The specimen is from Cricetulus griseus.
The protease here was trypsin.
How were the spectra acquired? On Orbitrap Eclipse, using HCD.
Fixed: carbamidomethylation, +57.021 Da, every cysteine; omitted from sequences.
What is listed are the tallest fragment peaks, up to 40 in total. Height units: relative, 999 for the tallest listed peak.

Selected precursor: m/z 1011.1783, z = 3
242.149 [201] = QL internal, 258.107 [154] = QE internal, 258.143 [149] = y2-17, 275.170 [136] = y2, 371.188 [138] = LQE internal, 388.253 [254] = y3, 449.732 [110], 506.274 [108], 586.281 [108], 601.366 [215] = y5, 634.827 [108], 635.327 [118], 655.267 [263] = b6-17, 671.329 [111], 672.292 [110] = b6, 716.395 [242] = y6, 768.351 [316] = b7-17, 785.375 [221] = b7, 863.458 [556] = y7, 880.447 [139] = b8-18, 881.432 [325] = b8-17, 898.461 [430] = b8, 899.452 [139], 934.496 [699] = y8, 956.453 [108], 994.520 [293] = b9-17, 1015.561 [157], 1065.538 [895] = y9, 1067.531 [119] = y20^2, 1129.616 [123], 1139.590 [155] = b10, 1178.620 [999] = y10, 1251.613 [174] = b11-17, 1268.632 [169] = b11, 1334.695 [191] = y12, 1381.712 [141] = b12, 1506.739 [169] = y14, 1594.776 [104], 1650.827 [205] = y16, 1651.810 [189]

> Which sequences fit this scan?
QVSDNQLLLQELGSGDGVIMAFDNVLQK
Estimated confidence: confident, 99%